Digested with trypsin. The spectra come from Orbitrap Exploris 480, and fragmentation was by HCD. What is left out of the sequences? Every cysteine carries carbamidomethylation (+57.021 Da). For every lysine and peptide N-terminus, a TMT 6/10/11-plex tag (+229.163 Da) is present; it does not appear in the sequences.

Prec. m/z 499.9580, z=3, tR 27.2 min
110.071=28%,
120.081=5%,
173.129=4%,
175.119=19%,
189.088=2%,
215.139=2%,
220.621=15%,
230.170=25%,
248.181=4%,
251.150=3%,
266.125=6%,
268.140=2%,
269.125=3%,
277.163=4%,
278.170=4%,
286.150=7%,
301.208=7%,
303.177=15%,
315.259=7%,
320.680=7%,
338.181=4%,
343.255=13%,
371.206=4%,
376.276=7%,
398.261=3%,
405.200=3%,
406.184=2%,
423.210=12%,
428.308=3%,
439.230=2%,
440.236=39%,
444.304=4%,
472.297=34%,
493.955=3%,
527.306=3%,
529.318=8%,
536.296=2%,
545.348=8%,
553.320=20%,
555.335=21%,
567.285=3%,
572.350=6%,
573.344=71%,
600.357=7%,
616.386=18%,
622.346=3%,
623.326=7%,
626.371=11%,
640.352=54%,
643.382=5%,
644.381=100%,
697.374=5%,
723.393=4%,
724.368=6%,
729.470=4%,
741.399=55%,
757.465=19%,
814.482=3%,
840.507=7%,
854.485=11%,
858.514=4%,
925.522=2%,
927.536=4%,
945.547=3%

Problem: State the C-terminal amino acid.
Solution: R (arginine).

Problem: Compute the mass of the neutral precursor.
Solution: By the relation M = (m/z − 1.00728) × 3, M is 1496.852 Da.

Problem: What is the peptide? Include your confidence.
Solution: IETALTSLHQR, confident

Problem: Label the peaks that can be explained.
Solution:
* 110.071 = Imm-H
* 175.119 = y1
* 189.088 = int(TS)
* 215.139 = int(LT)
* 220.621 = y3^2
* 230.170 = tag ion
* 251.150 = int(LH)
* 266.125 = int(HQ)
* 277.163 = y4^2
* 286.150 = y2-17
* 303.177 = y2
* 315.259 = a1
* 320.680 = y5^2
* 338.181 = int(SLH)
* 343.255 = b1
* 371.206 = y6^2
* 423.210 = y3-17
* 439.230 = int(TSLH)
* 440.236 = y3
* 444.304 = a2
* 472.297 = b2
* 493.955 = p-18^3
* 536.296 = y4-17
* 545.348 = a3
* 553.320 = y4
* 555.335 = b3-18
* 573.344 = b3
* 616.386 = a4
* 622.346 = y5-18
* 623.326 = y5-17
* 626.371 = b4-18
* 640.352 = y5
* 644.381 = b4
* 723.393 = y6-18
* 724.368 = y6-17
* 729.470 = a5
* 741.399 = y6
* 757.465 = b5
* 840.507 = b6-18
* 854.485 = y7
* 858.514 = b6
* 925.522 = y8
* 927.536 = b7-18
* 945.547 = b7

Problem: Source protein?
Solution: Neuronal pentraxin-1 (NPTX1, Q15818), residues 201 to 211.